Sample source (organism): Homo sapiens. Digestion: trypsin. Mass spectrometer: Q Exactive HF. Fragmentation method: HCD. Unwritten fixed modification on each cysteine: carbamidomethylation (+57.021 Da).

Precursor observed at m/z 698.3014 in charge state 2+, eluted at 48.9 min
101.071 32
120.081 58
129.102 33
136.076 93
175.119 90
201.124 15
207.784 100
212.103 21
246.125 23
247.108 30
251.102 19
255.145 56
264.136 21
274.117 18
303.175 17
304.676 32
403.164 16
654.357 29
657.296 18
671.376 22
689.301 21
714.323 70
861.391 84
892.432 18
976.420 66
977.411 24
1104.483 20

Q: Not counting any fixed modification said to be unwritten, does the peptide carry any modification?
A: None to report.

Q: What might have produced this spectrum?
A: QYQDFGGFYDR (confidence 99%)

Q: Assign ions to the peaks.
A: 101.071 = a1, 120.081 = immonium F, 136.076 = immonium Y, 175.119 = y1, 264.136 = a2, 274.117 = b2-H2O, 403.164 = b3-NH3, 657.296 = y5, 689.301 = precursor-H2O^2+, 714.323 = y6, 861.391 = y7, 976.420 = y8, 1104.483 = y9